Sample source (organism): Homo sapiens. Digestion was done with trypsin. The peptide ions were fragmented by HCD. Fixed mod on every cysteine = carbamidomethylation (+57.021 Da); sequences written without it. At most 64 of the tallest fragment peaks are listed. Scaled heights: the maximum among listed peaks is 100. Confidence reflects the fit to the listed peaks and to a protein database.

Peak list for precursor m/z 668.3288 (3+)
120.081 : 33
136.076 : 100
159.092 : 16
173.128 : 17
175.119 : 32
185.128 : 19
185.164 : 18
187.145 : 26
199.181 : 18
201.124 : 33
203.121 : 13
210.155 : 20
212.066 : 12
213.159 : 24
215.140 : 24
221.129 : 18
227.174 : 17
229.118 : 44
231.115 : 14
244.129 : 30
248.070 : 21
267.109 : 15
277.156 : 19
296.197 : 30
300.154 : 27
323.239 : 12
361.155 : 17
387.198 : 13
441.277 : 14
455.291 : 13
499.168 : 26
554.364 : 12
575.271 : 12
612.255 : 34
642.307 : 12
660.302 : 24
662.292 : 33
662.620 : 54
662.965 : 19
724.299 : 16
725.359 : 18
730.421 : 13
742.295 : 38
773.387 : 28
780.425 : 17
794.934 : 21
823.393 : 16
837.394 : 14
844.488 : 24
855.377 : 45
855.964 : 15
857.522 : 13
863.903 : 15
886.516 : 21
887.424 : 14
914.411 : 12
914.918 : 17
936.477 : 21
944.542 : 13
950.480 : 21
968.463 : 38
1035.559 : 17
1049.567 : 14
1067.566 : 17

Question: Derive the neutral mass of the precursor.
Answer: (m/z − 1.00728) × 3 = 2001.965 Da.

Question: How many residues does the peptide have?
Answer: It has 17 residues.

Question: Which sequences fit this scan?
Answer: IDALSCLYVILCNHSPQ [very strong, 99%]

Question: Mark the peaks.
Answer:
136.076,immonium Y
855.377,y7
229.118,b2
742.295,y6
968.463,y8
201.124,a2
244.129,y2
773.387,b7
300.154,b3
499.168,int. CNHS
660.302,b6
361.155,int. LSC

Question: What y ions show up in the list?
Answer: y2, y6, y7 and y8.

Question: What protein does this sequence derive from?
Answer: Cullin-associated NEDD8-dissociated protein 1 (CAND1, Q86VP6), residues 495 to 511.

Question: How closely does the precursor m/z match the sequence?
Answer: We calculate m/z 668.3290, so the error is -0.3 ppm.